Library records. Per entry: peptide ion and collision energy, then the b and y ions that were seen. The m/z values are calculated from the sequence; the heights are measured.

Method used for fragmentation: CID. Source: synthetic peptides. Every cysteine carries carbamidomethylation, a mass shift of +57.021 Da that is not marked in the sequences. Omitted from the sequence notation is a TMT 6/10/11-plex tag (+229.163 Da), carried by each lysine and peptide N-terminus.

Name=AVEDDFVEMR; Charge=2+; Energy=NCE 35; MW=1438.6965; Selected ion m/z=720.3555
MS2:
301.207 = 128 <b1>;
306.159 = 468 <y2>;
400.276 = 128 <b2>;
435.202 = 32 <y3>;
529.318 = 170 <b3>;
534.270 = 53 <y4>;
570.255 = 11 <y9^2>;
644.345 = 595 <b4>;
681.339 = 999 <y5>;
759.372 = 999 <b5>;
796.366 = 531 <y6>;
906.441 = 202 <b6>;
911.393 = 149 <y7>;
1005.509 = 213 <b7>;
1040.435 = 202 <y8>;
1134.552 = 744 <b8>;
1139.504 = 128 <y9>;
1265.592 = 128 <b9>

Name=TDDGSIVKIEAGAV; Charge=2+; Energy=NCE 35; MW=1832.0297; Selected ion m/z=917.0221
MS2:
331.218 = 30 <b1>;
446.245 = 190 <b2>;
559.309 = 10 <y6>;
561.272 = 599 <b3>;
618.293 = 30 <b4>;
637.871 = 420 <b8^2>;
694.414 = 360 <b9^2>;
705.325 = 90 <b5>;
758.935 = 999 <b10^2>;
794.453 = 549 <b11^2>;
818.409 = 160 <b6>;
822.964 = 669 <b12^2>;
858.483 = 899 <b13^2>;
1015.635 = 100 <y8>;
1128.719 = 40 <y9>;
1215.751 = 20 <y10>;
1272.772 = 460 <y11>;
1274.736 = 60 <b8>;
1387.820 = 140 <b9>;
1502.826 = 30 <y13>

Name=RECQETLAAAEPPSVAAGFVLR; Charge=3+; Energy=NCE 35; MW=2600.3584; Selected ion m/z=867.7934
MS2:
466.727 = 20 <b5^2>;
508.798 = 40 <y10^2>;
517.250 = 20 <b6^2>;
534.340 = 10 <y4>;
557.324 = 480 <y11^2>;
573.792 = 50 <b7^2>;
591.361 = 30 <y5>;
609.311 = 180 <b8^2>;
644.829 = 180 <b9^2>;
657.364 = 20 <y13^2>;
662.398 = 40 <y6>;
680.348 = 350 <b10^2>;
733.436 = 70 <y7>;
744.869 = 999 <b11^2>;
784.943 = 20 <y16^2>;
793.396 = 150 <b12^2>;
803.403 = 30 <b4>;
832.504 = 80 <y8>;
835.467 = 80 <y17^2>;
841.922 = 40 <b13^2>;
885.438 = 10 <b14^2>;
919.536 = 40 <y9>;
934.972 = 10 <b15^2>;
970.491 = 20 <b16^2>;
1006.009 = 10 <b17^2>;
1016.589 = 110 <y10>;
1108.054 = 10 <b19^2>;
1108.554 = 10 <y21^2>;
1113.641 = 749 <y11>;
1146.578 = 20 <b7>;
1214.131 = 30 <b21^2>;
1217.615 = 20 <b8>;
1242.684 = 100 <y12>;
1288.652 = 20 <b9>;
1313.721 = 50 <y13>;
1359.689 = 40 <b10>;
1384.758 = 20 <y14>;
1455.795 = 10 <y15>;
1488.731 = 250 <b11>

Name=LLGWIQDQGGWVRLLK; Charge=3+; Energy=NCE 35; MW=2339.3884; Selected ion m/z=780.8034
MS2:
343.254 = 50 <b1>;
376.276 = 40 <y1>;
456.338 = 40 <b2>;
489.360 = 30 <y2>;
513.360 = 40 <b3>;
550.861 = 20 <y7^2>;
579.371 = 20 <y8^2>;
602.444 = 50 <y3>;
643.401 = 999 <y9^2>;
699.439 = 80 <b4>;
700.914 = 100 <y10^2>;
758.545 = 40 <y4>;
764.943 = 30 <y11^2>;
812.523 = 60 <b5>;
821.486 = 50 <y12^2>;
869.983 = 10 <b13^2>;
914.525 = 40 <y13^2>;
926.525 = 10 <b14^2>;
940.582 = 50 <b6>;
943.036 = 130 <y14^2>;
983.067 = 20 <b15^2>;
999.578 = 120 <y15^2>;
1055.609 = 320 <b7>;
1183.667 = 10 <b8>;
1285.794 = 30 <y9>

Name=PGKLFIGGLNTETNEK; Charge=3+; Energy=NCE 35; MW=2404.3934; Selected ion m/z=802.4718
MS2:
253.163 = 13 <y2^2>;
310.184 = 26 <y3^2>;
360.708 = 13 <y4^2>;
371.255 = 79 <b3^2>;
376.276 = 565 <y1>;
427.797 = 171 <b4^2>;
475.753 = 26 <y6^2>;
501.331 = 500 <b5^2>;
505.318 = 131 <y2>;
557.873 = 329 <b6^2>;
586.384 = 250 <b7^2>;
589.317 = 39 <y8^2>;
614.895 = 539 <b8^2>;
617.827 = 26 <y9^2>;
619.361 = 210 <y3>;
646.338 = 26 <y10^2>;
671.437 = 526 <b9^2>;
702.880 = 105 <y11^2>;
720.409 = 552 <y4>;
728.458 = 999 <b10^2>;
741.502 = 158 <b3>;
776.414 = 79 <y12^2>;
778.982 = 315 <b11^2>;
843.503 = 579 <b12^2>;
849.452 = 302 <y5>;
854.586 = 79 <b4>;
894.027 = 289 <b13^2>;
950.499 = 513 <y6>;
1001.655 = 171 <b5>;
1011.585 = 92 <y14^2>;
1015.570 = 381 <b15^2>;
1040.096 = 53 <y15^2>;
1064.542 = 276 <y7>;
1114.739 = 223 <b6>;
1171.760 = 92 <b7>;
1177.626 = 66 <y8>;
1228.782 = 158 <b8>;
1234.648 = 39 <y9>;
1291.669 = 184 <y10>;
1341.866 = 66 <b9>;
1404.753 = 39 <y11>;
1455.909 = 13 <b10>;
1551.822 = 26 <y12>

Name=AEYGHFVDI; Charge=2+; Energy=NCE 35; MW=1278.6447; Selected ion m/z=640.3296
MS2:
247.129 = 20 <y2>;
394.200 = 440 <b5^2>;
430.250 = 30 <b2>;
467.735 = 769 <b6^2>;
493.266 = 20 <y4>;
517.269 = 579 <b7^2>;
574.782 = 999 <b8^2>;
593.313 = 20 <b3>;
630.325 = 20 <y5>;
650.335 = 60 <b4>;
787.394 = 150 <b5>;
850.409 = 10 <y7>;
934.462 = 40 <b6>

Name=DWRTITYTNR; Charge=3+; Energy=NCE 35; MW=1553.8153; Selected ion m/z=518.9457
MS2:
175.119 = 10 <y1>;
344.192 = 50 <b3^2>;
345.197 = 360 <b1>;
501.782 = 20 <b6^2>;
512.780 = 70 <y8^2>;
553.273 = 20 <y4>;
583.314 = 30 <b7^2>;
605.820 = 999 <y9^2>;
633.838 = 20 <b8^2>;
654.321 = 30 <y5>;
690.859 = 60 <b9^2>;
767.405 = 10 <y6>;
868.452 = 20 <y7>

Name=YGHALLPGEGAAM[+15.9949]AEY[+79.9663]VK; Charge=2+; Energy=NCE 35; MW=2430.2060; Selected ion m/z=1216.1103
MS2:
376.276 = 20 <y1>;
450.255 = 10 <b2>;
587.314 = 50 <b3>;
658.351 = 90 <b4>;
718.374 = 20 <y3>;
757.387 = 10 <b13^2>;
771.435 = 180 <b5>;
857.427 = 20 <b15^2>;
884.519 = 390 <b6>;
918.453 = 30 <y5>;
1038.593 = 10 <b8>;
1065.489 = 10 <y6>;
1136.526 = 40 <y7>;
1167.636 = 999 <b9>;
1264.585 = 40 <y9>;
1295.695 = 20 <b11>;
1366.732 = 20 <b12>;
1450.649 = 70 <y11>;
1513.767 = 10 <b13>;
1547.701 = 200 <y12>;
1660.786 = 20 <y13>;
1713.847 = 10 <b15>;
1773.870 = 10 <y14>

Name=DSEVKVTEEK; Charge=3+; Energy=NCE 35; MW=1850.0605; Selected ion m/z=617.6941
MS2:
188.642 = 30 <y1^2>;
345.197 = 330 <b1>;
376.276 = 310 <y1>;
432.229 = 80 <b2>;
505.318 = 340 <y2>;
509.303 = 440 <b5^2>;
558.837 = 529 <b6^2>;
561.272 = 350 <b3>;
596.371 = 649 <y6^2>;
609.361 = 250 <b7^2>;
634.361 = 190 <y3>;
645.905 = 609 <y7^2>;
660.340 = 220 <b4>;
673.882 = 310 <b8^2>;
710.427 = 120 <y8^2>;
735.409 = 569 <y4>;
738.403 = 440 <b9^2>;
753.943 = 999 <y9^2>;
834.477 = 260 <y5>;
1017.598 = 30 <b5>;
1116.667 = 30 <b6>;
1191.735 = 30 <y6>;
1217.714 = 20 <b7>;
1346.757 = 20 <b8>

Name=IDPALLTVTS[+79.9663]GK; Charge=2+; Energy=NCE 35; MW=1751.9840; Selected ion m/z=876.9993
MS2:
343.254 = 140 <b1>;
376.276 = 270 <y1>;
433.297 = 250 <y2>;
458.281 = 999 <b2>;
555.334 = 30 <b3>;
599.836 = 10 <y9^2>;
600.296 = 50 <y3>;
626.371 = 50 <b4>;
648.362 = 80 <y10^2>;
701.343 = 60 <y4>;
705.876 = 60 <y11^2>;
739.455 = 160 <b5>;
800.412 = 90 <y5>;
852.539 = 330 <b6>;
901.459 = 120 <y6>;
953.587 = 70 <b7>;
1014.543 = 50 <y7>;
1052.655 = 120 <b8>;
1127.627 = 30 <y8>;
1153.703 = 140 <b9>;
1198.665 = 190 <y9>;
1295.717 = 450 <y10>;
1320.701 = 10 <b10>;
1377.723 = 100 <b11>;
1410.744 = 60 <y11>

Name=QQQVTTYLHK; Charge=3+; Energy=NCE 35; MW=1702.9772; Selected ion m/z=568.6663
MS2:
188.642 = 22 <y1^2>;
257.171 = 278 <y2^2>;
313.713 = 111 <y3^2>;
358.229 = 44 <b1>;
376.276 = 577 <y1>;
395.245 = 78 <y4^2>;
445.768 = 78 <y5^2>;
486.287 = 89 <b2>;
496.292 = 89 <y6^2>;
513.335 = 999 <y2>;
545.827 = 89 <y7^2>;
609.856 = 22 <y8^2>;
614.346 = 244 <b3>;
626.419 = 300 <y3>;
664.862 = 166 <b9^2>;
673.885 = 155 <y9^2>;
713.414 = 166 <b4>;
789.482 = 133 <y4>;
814.462 = 100 <b5>;
890.530 = 67 <y5>;
915.510 = 133 <b6>;
991.577 = 44 <y6>;
1078.573 = 144 <b7>;
1191.657 = 133 <b8>

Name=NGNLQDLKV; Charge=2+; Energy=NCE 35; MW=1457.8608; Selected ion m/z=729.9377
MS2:
344.213 = 70 <b1>;
401.235 = 40 <b2>;
475.344 = 150 <y2>;
515.278 = 120 <b3>;
588.428 = 999 <y3>;
628.362 = 160 <b4>;
671.398 = 969 <b8^2>;
703.455 = 160 <y4>;
756.420 = 120 <b5>;
831.514 = 100 <y5>;
871.447 = 989 <b6>;
944.598 = 80 <y6>;
984.531 = 100 <b7>;
1058.641 = 30 <y7>;
1115.662 = 100 <y8>

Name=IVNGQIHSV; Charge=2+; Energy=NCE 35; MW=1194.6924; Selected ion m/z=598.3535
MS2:
342.177 = 170 <y3>;
343.254 = 50 <b1>;
427.230 = 20 <y8^2>;
442.323 = 30 <b2>;
455.261 = 30 <y4>;
496.298 = 999 <b7^2>;
539.814 = 879 <b8^2>;
556.366 = 20 <b3>;
613.387 = 20 <b4>;
640.341 = 10 <y6>;
741.446 = 280 <b5>;
754.384 = 20 <y7>;
853.453 = 70 <y8>;
854.530 = 809 <b6>;
991.589 = 20 <b7>

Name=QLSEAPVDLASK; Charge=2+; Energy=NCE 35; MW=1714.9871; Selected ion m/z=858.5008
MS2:
358.229 = 330 <b1>;
376.276 = 140 <y1>;
463.308 = 230 <y2>;
471.313 = 260 <b2>;
534.345 = 170 <y3>;
558.345 = 150 <b3>;
647.429 = 999 <y4>;
687.387 = 679 <b4>;
758.425 = 889 <b5>;
762.456 = 170 <y5>;
954.546 = 80 <b7>;
958.577 = 859 <y7>;
1029.614 = 460 <y8>;
1069.573 = 689 <b8>;
1158.657 = 130 <y9>;
1182.657 = 80 <b9>;
1245.689 = 310 <y10>;
1253.694 = 120 <b10>;
1340.726 = 50 <b11>;
1358.773 = 270 <y11>